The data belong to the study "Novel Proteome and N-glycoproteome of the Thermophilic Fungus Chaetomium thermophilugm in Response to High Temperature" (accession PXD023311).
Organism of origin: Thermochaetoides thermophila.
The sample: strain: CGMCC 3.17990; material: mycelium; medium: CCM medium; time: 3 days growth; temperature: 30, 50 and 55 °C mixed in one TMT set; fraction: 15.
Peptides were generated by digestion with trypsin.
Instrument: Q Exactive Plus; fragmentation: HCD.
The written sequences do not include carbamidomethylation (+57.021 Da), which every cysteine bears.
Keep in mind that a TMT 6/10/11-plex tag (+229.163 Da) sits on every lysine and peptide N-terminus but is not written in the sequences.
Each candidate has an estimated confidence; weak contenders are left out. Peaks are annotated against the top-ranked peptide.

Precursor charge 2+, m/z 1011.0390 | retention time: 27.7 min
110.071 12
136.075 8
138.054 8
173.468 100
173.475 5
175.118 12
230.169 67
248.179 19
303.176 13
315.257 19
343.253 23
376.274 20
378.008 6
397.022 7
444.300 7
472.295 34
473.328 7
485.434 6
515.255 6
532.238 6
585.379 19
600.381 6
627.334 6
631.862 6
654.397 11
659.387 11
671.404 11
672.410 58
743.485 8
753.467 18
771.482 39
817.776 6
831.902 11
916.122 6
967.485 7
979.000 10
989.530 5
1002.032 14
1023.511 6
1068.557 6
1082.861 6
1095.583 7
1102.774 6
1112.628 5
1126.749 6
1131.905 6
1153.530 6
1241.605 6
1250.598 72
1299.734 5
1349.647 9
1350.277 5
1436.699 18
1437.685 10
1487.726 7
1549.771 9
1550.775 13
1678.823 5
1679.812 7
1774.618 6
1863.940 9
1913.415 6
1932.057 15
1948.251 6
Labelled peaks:
* 175.118 = y1
* 230.169 = whole tag
* 303.176 = y2
* 315.257 = a1
* 343.253 = b1
* 444.300 = a2
* 472.295 = b2
* 585.379 = b3
* 654.397 = b4-18
* 672.410 = b4
* 743.485 = a5
* 753.467 = b5-18
* 771.482 = b5
* 967.485 = y8
* 1002.032 = precursor-18^2
* 1250.598 = y11
* 1436.699 = y13
* 1549.771 = y14
* 1550.775 = y14+i
* 1678.823 = y15
* 1679.812 = y15+i
Hits: {"IELSVPGETVTFSEQR": "very strong, 99%"}
Monoisotopic mass: 2020.0680 Da
Explained intensity: 53%
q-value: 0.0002
Protein match: PLC-like phosphodiesterase (CTHT_0055630, G0SC23)
Location: 19-34
Protein's organism: Chaetomium thermophilum
Precursor neutral mass: 2020.063 Da